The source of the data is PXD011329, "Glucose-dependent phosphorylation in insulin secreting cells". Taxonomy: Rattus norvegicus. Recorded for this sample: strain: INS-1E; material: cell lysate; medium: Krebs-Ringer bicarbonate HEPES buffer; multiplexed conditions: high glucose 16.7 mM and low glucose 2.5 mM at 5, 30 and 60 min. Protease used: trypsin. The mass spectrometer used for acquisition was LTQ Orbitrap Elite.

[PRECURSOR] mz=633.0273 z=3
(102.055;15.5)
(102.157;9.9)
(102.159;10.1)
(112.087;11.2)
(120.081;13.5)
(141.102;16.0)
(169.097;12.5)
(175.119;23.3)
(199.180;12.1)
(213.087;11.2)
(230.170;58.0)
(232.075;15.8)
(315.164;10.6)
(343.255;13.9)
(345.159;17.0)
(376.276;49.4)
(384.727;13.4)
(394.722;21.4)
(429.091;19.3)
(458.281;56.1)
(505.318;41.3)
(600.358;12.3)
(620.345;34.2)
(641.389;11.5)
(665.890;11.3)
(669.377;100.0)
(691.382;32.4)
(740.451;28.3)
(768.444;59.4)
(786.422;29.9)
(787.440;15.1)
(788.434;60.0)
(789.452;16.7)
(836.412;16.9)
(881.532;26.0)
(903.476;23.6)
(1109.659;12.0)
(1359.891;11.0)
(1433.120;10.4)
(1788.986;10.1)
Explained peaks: 102.055 [imm(E)], 141.102 [internal PA-CO], 169.097 [internal PA], 213.087 [internal DP], 230.170 [tag ion], 343.255 [b1], 376.276 [y1], 394.722 [y5 2+], 458.281 [b2], 505.318 [y2], 620.345 [y3], 669.377 [b4], 691.382 [y4], 740.451 [a5], 768.444 [b5], 788.434 [y5], 881.532 [b6]
Best candidate: [+229.1629]-IDPNVLLDPADEK[+229.1629]
Match confidence: confident, 99%
Intensity explained: 65%; Neutral mass: 1896.060 Da